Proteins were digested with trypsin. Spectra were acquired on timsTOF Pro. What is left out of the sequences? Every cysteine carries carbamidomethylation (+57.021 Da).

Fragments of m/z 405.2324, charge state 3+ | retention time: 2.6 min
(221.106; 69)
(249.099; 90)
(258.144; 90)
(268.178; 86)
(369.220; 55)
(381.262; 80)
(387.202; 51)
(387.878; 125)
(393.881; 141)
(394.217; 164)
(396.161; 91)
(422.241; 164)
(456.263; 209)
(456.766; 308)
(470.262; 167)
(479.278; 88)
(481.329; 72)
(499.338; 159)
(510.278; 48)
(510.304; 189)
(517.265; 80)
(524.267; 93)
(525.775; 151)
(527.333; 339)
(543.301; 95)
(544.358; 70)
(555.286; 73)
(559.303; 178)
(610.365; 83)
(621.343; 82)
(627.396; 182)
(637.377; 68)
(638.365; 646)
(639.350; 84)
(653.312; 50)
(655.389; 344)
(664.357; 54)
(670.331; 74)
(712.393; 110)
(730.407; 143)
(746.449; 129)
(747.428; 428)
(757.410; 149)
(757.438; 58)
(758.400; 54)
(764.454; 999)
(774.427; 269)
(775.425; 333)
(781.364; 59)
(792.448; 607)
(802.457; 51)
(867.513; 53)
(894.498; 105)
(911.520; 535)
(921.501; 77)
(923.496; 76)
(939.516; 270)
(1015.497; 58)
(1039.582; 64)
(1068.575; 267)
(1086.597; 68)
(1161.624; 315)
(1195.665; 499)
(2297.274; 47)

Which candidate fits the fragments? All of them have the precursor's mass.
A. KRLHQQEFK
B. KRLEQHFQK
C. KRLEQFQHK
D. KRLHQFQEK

KRLEQHFQK, candidate B.

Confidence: 99%
Matched peaks: y3 422.241 | y4 559.303 | y8^2+ 543.301 | b4 527.333 | b5 655.389 | b6 792.448 | b7 939.516 | b7^2+ 470.262 | y2-NH3 258.144 | y5-NH3 670.331 | y8-NH3 1068.575 | b2-NH3 268.178 | b3-NH3 381.262 | b4-NH3 510.304 | b5-H2O 637.377 | b5-NH3 638.365 | b6-NH3 775.425 | b7-H2O 921.501 | b8-NH3^2+ 525.775 | a4 499.338 | a5 627.396 | a6 764.454 | a7 911.520